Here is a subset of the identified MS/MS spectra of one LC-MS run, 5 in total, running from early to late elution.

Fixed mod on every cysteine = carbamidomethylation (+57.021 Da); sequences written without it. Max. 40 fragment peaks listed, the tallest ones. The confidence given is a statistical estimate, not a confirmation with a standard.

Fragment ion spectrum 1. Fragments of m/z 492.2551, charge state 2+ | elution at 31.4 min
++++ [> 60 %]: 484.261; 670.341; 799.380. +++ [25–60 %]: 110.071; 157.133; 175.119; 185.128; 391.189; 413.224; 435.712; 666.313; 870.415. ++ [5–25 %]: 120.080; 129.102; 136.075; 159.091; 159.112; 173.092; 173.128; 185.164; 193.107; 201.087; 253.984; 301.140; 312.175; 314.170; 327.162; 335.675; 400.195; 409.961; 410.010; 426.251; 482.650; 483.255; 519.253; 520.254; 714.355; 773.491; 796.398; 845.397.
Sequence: IAEWATHR (99%)
Modifications: none; Mass error: -2.9 ppm; Bonds covered: 7 of 7; Measured neutral mass: 982.496 Da
Marked peaks: y(1) at 175.119, y(2) at 312.175, y(3) at 413.224, y(4) at 484.261, y(5) at 670.341, y(5)++ at 335.675, y(6) at 799.380, y(6)++ at 400.195, y(7) at 870.415, y(7)++ at 435.712, b(2) at 185.128, b(3) at 314.170, y(5)-NH3++ at 327.162, y(6)-H2O++ at 391.189, a(2) at 157.133, precursor-H2O++ at 483.255, int AT at 173.092, int AE at 201.087, imm. H at 110.071, imm. W at 159.091

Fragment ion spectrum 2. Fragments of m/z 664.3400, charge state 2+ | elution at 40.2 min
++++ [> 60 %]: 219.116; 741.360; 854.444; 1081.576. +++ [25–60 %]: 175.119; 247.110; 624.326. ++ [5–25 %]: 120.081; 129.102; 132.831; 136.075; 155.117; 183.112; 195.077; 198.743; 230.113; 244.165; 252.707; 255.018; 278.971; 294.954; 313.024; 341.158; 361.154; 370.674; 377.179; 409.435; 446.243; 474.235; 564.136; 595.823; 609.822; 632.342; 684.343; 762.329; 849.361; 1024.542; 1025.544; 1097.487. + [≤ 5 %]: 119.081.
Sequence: M(ox)VGGILGGHLSDR (99%)
Modifications: oxidation on M1; Mass error: -4.5 ppm; Bonds covered: 8 of 12; Measured neutral mass: 1326.665 Da
Marked peaks: y(1) at 175.119, y(3) at 377.179, y(6) at 684.343, y(7) at 741.360, y(8) at 854.444, y(10) at 1024.542, y(11) at 1081.576, b(2) at 247.110, b(4) at 361.154, b(5) at 474.235, b(2)-CH4SO at 183.112, a(2) at 219.116, a(5) at 446.243, precursor-CH4SO++ at 632.342, y(10) isotope at 1025.544

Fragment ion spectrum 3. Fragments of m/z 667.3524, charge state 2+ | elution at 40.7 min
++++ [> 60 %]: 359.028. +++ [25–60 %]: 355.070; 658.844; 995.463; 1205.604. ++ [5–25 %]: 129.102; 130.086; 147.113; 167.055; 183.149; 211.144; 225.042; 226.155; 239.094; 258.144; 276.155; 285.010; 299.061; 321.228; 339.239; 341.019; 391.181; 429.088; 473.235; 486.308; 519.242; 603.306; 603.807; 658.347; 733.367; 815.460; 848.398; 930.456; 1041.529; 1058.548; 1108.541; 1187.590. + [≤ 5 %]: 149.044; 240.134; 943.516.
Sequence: KPLFDTIQDEK (99%)
Modifications: none; Mass error: -1.7 ppm; Bonds covered: 9 of 10; Measured neutral mass: 1332.690 Da
Marked peaks: y(1) at 147.113, y(2) at 276.155, y(3) at 391.181, y(4) at 519.242, y(6) at 733.367, y(7) at 848.398, y(8) at 995.463, y(9) at 1108.541, y(10) at 1205.604, y(10)++ at 603.306, b(2) at 226.155, b(3) at 339.239, b(4) at 486.308, b(7) at 815.460, b(8) at 943.516, b(9) at 1058.548, b(10) at 1187.590, y(1)-H2O at 129.102, y(1)-NH3 at 130.086, y(2)-H2O at 258.144, b(3)-H2O at 321.228, b(9)-NH3 at 1041.529, precursor-H2O++ at 658.347, precursor-NH3++ at 658.844, int PL-CO at 183.149, int PL at 211.144, int PLFD at 473.235, y(10)++ isotope at 603.807

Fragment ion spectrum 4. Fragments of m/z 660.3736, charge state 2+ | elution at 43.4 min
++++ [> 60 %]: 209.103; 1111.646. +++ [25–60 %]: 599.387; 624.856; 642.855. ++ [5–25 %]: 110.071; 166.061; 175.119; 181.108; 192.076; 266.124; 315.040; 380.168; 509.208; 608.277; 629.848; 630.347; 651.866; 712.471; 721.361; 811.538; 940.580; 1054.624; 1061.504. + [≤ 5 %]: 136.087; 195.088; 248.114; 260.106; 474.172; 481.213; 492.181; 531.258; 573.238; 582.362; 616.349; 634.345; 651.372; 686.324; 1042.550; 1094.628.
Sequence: AHGNEVIPTIIR (99%)
Modifications: none; Mass error: -2.3 ppm; Bonds covered: 8 of 11; Measured neutral mass: 1318.733 Da
Marked peaks: y(1) at 175.119, y(5) at 599.387, y(6) at 712.471, y(7) at 811.538, y(8) at 940.580, y(9) at 1054.624, y(10) at 1111.646, y(11)++ at 624.856, b(2) at 209.103, b(3) at 266.124, b(4) at 380.168, b(5) at 509.208, b(6) at 608.277, b(7) at 721.361, y(5)-NH3 at 582.362, y(10)-NH3 at 1094.628, b(3)-H2O at 248.114, b(5)-NH3 at 492.181, a(2) at 181.108, a(5) at 481.213, precursor-H2O++ at 651.372, precursor-NH3++ at 651.866, int HG at 195.088, imm. H at 110.071

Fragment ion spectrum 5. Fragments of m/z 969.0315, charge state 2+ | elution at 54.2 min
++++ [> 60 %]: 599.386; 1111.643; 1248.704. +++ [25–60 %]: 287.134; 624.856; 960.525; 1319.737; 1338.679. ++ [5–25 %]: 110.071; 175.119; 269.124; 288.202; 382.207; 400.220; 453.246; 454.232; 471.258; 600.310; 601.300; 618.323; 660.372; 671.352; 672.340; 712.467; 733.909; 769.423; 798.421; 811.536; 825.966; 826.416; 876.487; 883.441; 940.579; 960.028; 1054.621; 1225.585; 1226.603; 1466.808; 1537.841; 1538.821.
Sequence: ANTLAFAHGNEVIPTIIR (99%)
Modifications: none; Mass error: -2.4 ppm; Bonds covered: 14 of 17; Measured neutral mass: 1936.048 Da
Marked peaks: y(1) at 175.119, y(2) at 288.202, y(5) at 599.386, y(6) at 712.467, y(7) at 811.536, y(8) at 940.579, y(9) at 1054.621, y(10) at 1111.643, y(11) at 1248.704, y(11)++ at 624.856, y(12) at 1319.737, y(12)++ at 660.372, y(13) at 1466.808, y(13)++ at 733.909, y(14) at 1537.841, y(14)++ at 769.423, y(15)++ at 825.966, y(16)++ at 876.487, b(3) at 287.134, b(4) at 400.220, b(5) at 471.258, b(6) at 618.323, b(8) at 826.416, b(9) at 883.441, b(12) at 1225.585, b(13) at 1338.679, b(3)-H2O at 269.124, b(4)-H2O at 382.207, b(5)-H2O at 453.246, b(5)-NH3 at 454.232, b(6)-H2O at 600.310, b(6)-NH3 at 601.300, b(7)-H2O at 671.352, b(7)-NH3 at 672.340, a(8) at 798.421, precursor-H2O++ at 960.028, precursor-NH3++ at 960.525, imm. H at 110.071

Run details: Derived from Homo sapiens. Fragmentation = HCD.